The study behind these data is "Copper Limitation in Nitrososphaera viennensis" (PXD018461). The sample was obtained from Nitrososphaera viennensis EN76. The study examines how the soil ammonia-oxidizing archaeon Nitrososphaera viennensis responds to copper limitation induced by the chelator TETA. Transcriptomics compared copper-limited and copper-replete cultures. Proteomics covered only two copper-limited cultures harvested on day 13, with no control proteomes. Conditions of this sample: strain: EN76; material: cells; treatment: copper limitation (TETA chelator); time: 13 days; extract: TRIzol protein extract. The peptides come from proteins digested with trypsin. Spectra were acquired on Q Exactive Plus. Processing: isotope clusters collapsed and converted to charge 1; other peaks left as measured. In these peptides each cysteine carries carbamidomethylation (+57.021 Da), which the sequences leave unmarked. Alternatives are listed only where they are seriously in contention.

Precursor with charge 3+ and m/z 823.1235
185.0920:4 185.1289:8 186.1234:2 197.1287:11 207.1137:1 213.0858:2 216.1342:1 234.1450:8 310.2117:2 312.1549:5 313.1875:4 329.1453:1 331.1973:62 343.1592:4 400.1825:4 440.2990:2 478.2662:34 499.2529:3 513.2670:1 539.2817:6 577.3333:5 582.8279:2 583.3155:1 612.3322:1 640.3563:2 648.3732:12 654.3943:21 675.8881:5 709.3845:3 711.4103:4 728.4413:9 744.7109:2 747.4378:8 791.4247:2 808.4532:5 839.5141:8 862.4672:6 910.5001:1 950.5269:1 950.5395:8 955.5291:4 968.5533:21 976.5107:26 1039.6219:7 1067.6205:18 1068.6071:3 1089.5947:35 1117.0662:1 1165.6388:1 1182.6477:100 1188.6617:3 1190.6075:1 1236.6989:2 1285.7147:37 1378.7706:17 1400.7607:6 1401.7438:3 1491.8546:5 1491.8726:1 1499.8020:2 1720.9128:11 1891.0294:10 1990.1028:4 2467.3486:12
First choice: LAVRVDGKEVDPVLNDVAVFPSK - very strong, 99%
Theoretical neutral mass: 2466.3482 Da
Error: +0.2 ppm
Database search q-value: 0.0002
Species: Nitrososphaera viennensis
Observed mass: 2466.349 Da
Peak annotations:
1182.65 → b11
331.20 → y3
1285.71 → y12
1089.59 → y10
478.27 → y4
976.51 → y9
654.39 → b6
968.55 → b9
1067.62 → b10
1378.77 → b13
2467.35 → p
648.37 → y6
1720.91 → b16
197.13 → int(PV)
1891.03 → b18
234.15 → y2
185.13 → b2
747.44 → y7
950.54 → b9-H2O
839.51 → b8
1039.62 → a10
539.28 → int(PVLND)
862.47 → y8
577.33 → y5
1491.85 → b14
312.15 → int(VDP)
711.41 → b7
400.18 → int(NDVA)
1990.10 → b19
343.16 → int(LND)
313.19 → y3-H2O
185.09 → int(PS)
1188.66 → y11
582.83 → b11-H2O++
1499.80 → y14
640.36 → b12++
440.30 → b4
213.09 → int(DP)
186.12 → int(GK)
310.21 → int(PVL)
329.15 → int(NDV)
216.13 → y2-H2O
910.50 → b17++
583.32 → b11-NH3++